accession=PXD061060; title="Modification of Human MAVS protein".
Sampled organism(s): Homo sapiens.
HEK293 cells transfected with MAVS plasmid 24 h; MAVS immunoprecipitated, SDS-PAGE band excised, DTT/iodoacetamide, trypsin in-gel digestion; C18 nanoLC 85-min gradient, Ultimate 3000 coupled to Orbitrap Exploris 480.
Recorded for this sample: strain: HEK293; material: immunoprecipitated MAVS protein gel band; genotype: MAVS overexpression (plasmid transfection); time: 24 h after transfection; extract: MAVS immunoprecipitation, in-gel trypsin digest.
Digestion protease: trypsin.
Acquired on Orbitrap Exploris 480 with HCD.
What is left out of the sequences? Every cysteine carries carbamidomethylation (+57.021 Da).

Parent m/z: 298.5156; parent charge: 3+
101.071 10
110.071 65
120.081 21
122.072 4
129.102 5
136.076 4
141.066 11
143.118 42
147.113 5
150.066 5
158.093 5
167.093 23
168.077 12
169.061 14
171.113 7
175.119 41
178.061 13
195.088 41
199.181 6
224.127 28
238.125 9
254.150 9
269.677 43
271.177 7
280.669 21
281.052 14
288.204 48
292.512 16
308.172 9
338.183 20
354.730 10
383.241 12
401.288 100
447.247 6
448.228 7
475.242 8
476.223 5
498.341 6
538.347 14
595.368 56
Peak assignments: 175.119 -> y1 +R | 288.204 -> y2 +L | 401.288 -> y3 +L | 538.347 -> y4 +H | 269.677 -> y4²⁺ | 595.368 -> y5 +G | 354.730 -> y6²⁺ +I | 383.241 -> y7²⁺ +G | 168.077 -> b2-H2O | 169.061 -> b2-NH3 | 338.183 -> b4-H2O | 475.242 -> b5-H2O | 476.223 -> b5-NH3 | 238.125 -> b5-H2O²⁺ | 101.071 -> a1 | 158.093 -> a2 | 271.177 -> a3 | 292.512 -> prec-H2O³⁺ | 143.118 -> internal GI-CO | 167.093 -> internal GH-CO | 171.113 -> internal GI | 195.088 -> internal GH | 308.172 -> internal IGH | 110.071 -> imm(H)
Peptide: QGIGHLLR - 99%
Molecular formula: C39H68N14O10
Share of listed intensity explained: 79%
Bonds covered: 7 of 7
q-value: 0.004
Organism: Homo sapiens